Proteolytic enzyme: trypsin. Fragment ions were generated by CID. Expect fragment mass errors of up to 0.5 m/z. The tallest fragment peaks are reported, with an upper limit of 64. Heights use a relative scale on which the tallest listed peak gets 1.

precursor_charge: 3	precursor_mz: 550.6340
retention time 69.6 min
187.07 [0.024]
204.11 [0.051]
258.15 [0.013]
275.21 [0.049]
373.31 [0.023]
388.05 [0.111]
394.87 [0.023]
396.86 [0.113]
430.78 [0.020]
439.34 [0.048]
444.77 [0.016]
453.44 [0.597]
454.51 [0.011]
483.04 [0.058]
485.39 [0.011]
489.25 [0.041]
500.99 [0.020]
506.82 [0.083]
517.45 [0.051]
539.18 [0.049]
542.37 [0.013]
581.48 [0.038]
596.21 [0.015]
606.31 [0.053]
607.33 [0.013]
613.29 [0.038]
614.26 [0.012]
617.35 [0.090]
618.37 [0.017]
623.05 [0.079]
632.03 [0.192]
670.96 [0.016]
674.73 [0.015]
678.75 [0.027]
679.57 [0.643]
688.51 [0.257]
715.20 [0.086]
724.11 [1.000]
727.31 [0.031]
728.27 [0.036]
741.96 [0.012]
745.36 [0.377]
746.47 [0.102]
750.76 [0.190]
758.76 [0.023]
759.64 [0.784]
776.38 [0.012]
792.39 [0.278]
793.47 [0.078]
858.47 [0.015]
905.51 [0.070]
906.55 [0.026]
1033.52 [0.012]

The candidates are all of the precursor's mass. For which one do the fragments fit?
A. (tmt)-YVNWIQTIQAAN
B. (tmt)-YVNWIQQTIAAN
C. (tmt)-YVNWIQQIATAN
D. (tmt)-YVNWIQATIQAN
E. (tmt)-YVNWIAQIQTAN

Which one? B, (tmt)-YVNWIQQTIAAN. Matches (b and y ions) = 9 for A, 11 for B, 9 for C, 9 for D and 7 for E.

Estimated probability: 99%
Fragment ions:
204.11  y2 +AN
275.21  y3 +A
489.25  y5 +TI
617.35  y6 +Q
745.36  y7 +Q
858.47  y8 +I
606.31  b3 +(tmt)-YVN
792.39  b4 +W
396.86  b4^2
905.51  b5 +I
453.44  b5^2
1033.52  b6 +Q
517.45  b6^2
581.48  b7^2 +Q
632.03  b8^2 +T
688.51  b9^2 +I
724.11  b10^2 +A
759.64  b11^2 +A
187.07  y2-17
623.05  b8-18^2
679.57  b9-18^2
715.20  b10-18^2
750.76  b11-18^2 or b11-17^2
607.33  b3 iso1
618.37  y6 iso1
746.47  y7 iso1
793.47  b4 iso1
906.55  b5 iso1